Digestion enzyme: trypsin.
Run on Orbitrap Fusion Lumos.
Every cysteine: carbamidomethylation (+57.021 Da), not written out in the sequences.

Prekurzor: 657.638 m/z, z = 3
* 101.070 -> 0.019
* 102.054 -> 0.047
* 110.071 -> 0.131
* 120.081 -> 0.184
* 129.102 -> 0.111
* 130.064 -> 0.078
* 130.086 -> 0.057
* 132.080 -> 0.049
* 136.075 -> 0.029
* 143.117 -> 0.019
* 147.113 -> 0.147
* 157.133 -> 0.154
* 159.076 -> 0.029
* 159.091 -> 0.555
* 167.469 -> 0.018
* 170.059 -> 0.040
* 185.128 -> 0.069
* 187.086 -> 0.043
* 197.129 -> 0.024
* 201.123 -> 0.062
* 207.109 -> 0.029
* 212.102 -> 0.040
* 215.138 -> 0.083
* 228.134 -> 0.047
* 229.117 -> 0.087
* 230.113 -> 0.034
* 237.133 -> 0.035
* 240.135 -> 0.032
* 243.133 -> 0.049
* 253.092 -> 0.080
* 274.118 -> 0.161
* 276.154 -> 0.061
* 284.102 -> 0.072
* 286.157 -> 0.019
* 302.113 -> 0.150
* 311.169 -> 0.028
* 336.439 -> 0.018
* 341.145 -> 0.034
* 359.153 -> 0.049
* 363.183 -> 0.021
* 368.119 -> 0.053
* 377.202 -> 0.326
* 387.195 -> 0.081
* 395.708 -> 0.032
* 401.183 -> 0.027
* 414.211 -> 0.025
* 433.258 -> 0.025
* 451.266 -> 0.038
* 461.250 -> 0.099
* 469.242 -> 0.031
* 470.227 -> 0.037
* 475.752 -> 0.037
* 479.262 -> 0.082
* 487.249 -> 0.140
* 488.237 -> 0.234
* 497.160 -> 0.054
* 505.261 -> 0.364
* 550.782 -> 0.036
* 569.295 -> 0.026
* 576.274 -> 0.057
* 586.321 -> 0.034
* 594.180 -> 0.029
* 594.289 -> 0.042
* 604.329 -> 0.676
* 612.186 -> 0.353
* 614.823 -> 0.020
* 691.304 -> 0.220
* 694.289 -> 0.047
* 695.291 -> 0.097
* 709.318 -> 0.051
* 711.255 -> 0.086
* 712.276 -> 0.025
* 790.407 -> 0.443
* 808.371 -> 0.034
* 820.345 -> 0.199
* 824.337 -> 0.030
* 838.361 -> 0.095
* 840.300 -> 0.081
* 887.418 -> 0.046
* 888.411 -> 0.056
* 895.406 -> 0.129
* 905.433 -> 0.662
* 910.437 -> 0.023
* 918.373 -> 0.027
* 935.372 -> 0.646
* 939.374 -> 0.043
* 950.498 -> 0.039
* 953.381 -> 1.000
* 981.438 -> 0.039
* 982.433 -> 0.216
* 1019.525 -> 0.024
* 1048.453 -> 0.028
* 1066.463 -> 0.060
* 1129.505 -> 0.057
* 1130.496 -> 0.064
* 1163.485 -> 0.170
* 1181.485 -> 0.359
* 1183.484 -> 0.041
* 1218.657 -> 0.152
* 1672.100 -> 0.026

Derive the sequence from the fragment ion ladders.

The precursor ion (m/z 657.638, charge 3+) has a neutral mass of 1969.892 Da.

Take water plus a proton (19.018) as the start and read the y series from the C-terminus:
y1 147.113: +128.095 = K
y2 276.154: +129.041 = E
y3 377.202: +101.048 = T
y4 505.261: +128.059 = Q
y5 604.329: +99.068 = V
y6 790.407: +186.078 = W
y7 905.433: +115.026 = D
Step from the last y ion to MH+: 1065.47 = a gap of unknown composition

We read the b series from the N-terminus, starting from a proton (1.007):
b2 243.133: +242.126 = a gap, perhaps E + L/I, or K + N
b4 479.262: +236.129 = a gap, perhaps H + V
b5 594.289: +115.027 = D
b6 709.318: +115.029 = D
b7 838.361: +129.043 = E
b8 953.381: +115.020 = D
b9 1066.463: +113.082 = L/I
b10 1181.485: +115.022 = D

These steps get as far as {242.126}{236.129}DDEDLDWVQTEK, leaving the gaps open. Leu and Ile weigh the same, so both are written L.

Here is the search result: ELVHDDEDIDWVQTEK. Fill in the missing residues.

The gap of 242.126 is EL, calculated 242.127.
The gap of 236.129 is VH, calculated 236.127.
The whole peptide comes to 1969.891 Da, against 1969.892 measured.

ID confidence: 99%
Ions assigned:
- 101.07: imm(Q)
- 102.05: a1
- 110.07: imm(H)
- 129.10: y1-H2O
- 130.09: y1-NH3
- 147.11: y1
- 159.09: imm(W)
- 201.12: int(DI-CO)
- 212.10: int(QT-H2O)
- 215.14: a2
- 228.13: int(VQ)
- 229.12: int(DI)
- 230.11: int(QT)
- 237.13: int(VH)
- 240.14: b4^2
- 243.13: b2
- 253.09: int(HD)
- 274.12: int(DW-CO)
- 276.15: y2
- 286.16: int(WV)
- 302.11: int(DW)
- 341.15: int(QTE-H2O)
- 359.15: int(QTE)
- 368.12: int(HDD)
- 377.20: y3
- 387.20: y6-NH3^2
- 395.71: y6^2
- 401.18: int(DWV)
- 414.21: int(WVQ)
- 451.27: a4
- 461.25: b4-H2O
- 479.26: b4
- 487.25: y4-H2O
- 488.24: y4-NH3
- 497.16: int(HDDE)
- 505.26: y4
- 576.27: b5-H2O
- 586.32: y5-H2O
- 594.29: b5
- 604.33: y5
- 691.30: b6-H2O
- 709.32: b6
- 790.41: y6
- 820.35: b7-H2O
- 838.36: b7
- 887.42: y7-H2O
- 888.41: y7-NH3
- 905.43: y7
- 935.37: b8-H2O
- 953.38: b8
- 1048.45: b9-H2O
- 1066.46: b9
- 1163.49: b10-H2O
- 1181.49: b10